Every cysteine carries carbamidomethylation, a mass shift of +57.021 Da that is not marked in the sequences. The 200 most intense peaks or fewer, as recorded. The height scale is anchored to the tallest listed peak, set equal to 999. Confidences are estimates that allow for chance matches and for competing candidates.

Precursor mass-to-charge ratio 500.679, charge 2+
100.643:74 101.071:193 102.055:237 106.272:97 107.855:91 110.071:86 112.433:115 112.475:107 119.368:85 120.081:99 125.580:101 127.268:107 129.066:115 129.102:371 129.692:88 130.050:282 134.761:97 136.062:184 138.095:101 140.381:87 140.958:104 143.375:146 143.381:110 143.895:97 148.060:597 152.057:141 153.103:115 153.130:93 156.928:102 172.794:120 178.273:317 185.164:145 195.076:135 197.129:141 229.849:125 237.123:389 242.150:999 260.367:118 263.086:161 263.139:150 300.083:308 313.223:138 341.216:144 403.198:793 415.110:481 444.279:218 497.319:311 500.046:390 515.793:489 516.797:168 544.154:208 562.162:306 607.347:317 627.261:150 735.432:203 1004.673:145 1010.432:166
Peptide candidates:
1) GALVDS[Phospho]DDE	99%
PTMs: phosphorylation on S6
Cleavages seen: 5 of 8
Residues whose order the peaks leave open: G1-A2, D5-D7
Annotation: 148.06 y1, 263.09 y2, 129.07 b2, 242.15 b3, 341.22 b4, 130.05 y1-18, 562.16 y5-98, 101.07 a2, 313.22 a4, 102.06 Imm-E

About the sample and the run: Organisms in this study: Saccharomyces cerevisiae and Homo sapiens. Experimental condition: extract: phosphopeptides (Fe(III)-IMAC enrichment). Acquisition instrument: Orbitrap Fusion Lumos.